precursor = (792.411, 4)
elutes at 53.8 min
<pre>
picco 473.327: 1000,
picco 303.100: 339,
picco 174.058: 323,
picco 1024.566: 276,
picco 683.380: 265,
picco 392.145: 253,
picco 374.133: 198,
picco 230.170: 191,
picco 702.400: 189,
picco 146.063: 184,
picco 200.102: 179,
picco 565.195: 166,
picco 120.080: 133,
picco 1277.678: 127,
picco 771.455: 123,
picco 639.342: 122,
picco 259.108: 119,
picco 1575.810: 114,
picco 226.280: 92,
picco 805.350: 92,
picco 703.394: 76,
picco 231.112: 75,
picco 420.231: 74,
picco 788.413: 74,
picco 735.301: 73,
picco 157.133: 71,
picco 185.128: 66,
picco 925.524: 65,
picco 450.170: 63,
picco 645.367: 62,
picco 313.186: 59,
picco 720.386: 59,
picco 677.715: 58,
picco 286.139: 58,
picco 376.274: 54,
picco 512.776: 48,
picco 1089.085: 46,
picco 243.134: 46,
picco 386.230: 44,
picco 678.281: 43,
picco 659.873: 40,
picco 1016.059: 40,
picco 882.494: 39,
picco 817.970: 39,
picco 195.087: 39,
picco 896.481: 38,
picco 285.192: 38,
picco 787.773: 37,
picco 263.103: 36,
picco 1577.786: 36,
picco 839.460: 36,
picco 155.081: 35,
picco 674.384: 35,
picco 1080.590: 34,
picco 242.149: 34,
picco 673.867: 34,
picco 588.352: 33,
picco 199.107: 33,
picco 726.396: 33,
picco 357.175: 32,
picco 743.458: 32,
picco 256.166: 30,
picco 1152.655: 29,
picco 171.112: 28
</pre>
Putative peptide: [Acetyl]-MEFDLGAALEPTSQK[TMT6plex]PGVGAGHGGDPK[TMT6plex] - very high, 99%
Intensity explained: 83%
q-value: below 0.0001
Protein: Immortalization up-regulated protein (IMUP, Q9GZP8)
Protein positions: 1-27
Taxon: Homo sapiens
Observed mass: 3165.615 Da
Peak assignments: 120.080 = immonium F, 146.063 = a1, 155.081 = internal PG, 157.133 = internal AL-CO, 171.112 = internal LG, 174.058 = b1, 185.128 = internal AL, 195.087 = internal GH, 199.107 = internal PT, 200.102 = internal GAA, 230.170 = cleaved tag, 242.149 = internal LGA, 243.134 = internal LE, 256.166 = internal AAL, 263.103 = internal FD, 286.139 = internal DLG, 303.100 = b2, 313.186 = internal LGAA, 357.175 = internal DLGA, 374.133 = internal EFD-H2O, 376.274 = y1, 392.145 = internal EFD, 420.231 = y6++, 450.170 = b3, 473.327 = y2, 512.776 = y9++, 565.195 = b4, 588.352 = y3, 639.342 = y12++, 645.367 = y4, 678.281 = b5, 683.380 = y17+++, 702.400 = y5, 726.396 = y18+++, 735.301 = b6, 771.455 = internal PTSQK[TMT6plex], 787.773 = y20+++, 817.970 = y13++, 839.460 = y6, 896.481 = y7, 925.524 = y15++, 1016.059 = y17-NH3++, 1024.566 = y17++, 1089.085 = y18++, 1277.678 = y12

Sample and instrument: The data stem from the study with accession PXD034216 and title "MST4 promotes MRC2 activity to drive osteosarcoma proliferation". The origin of the sample is Homo sapiens. Conditions of this sample: strain: SaOS-2; material: osteosarcoma cells; tmt mix: MST4 overexpression and empty vector control, three replicates each. For digestion, trypsin was used. These are HCD spectra acquired on Orbitrap Fusion.